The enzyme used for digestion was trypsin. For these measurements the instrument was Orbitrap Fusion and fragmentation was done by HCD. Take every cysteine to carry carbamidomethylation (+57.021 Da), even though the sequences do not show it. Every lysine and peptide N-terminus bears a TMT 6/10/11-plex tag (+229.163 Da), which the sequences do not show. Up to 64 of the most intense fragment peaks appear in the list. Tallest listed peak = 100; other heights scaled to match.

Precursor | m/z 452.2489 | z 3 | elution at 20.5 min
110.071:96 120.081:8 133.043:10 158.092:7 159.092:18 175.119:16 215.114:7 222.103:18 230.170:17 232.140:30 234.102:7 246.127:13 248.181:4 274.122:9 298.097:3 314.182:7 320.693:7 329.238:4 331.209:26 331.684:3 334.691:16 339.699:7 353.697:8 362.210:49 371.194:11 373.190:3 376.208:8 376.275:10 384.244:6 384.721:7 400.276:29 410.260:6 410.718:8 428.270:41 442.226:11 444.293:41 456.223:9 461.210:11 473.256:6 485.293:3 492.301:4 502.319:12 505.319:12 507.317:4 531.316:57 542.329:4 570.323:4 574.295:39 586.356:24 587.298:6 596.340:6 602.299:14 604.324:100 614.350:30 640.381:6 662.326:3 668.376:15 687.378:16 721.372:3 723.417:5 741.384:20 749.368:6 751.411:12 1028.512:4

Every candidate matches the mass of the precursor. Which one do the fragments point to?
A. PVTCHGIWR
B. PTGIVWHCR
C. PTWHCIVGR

PTWHCIVGR, option C. b and y ions matched: 5 for A, 4 for B and 13 for C.

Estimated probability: 99%
Marked peaks: 110.071 Imm-H | 133.043 Imm-C(cam) | 158.092 y1-NH3 | 159.092 Imm-W | 175.119 y1 | 215.114 y2-NH3 | 230.170 cleaved tag | 232.140 y2 | 246.127 int CI-CO | 274.122 int CI | 298.097 int HC | 314.182 y3-NH3 | 331.209 y3 | 371.194 y6(2+) | 373.190 int CIV | 376.208 b4(2+) | 400.276 a2 | 410.260 b2-H2O | 428.270 b2 | 444.293 y4 | 456.223 b5(2+) | 586.356 a3 | 587.298 y5-NH3 | 596.340 b3-H2O | 604.324 y5 | 614.350 b3 | 723.417 a4 | 741.384 y6 | 751.411 b4 | 1028.512 y8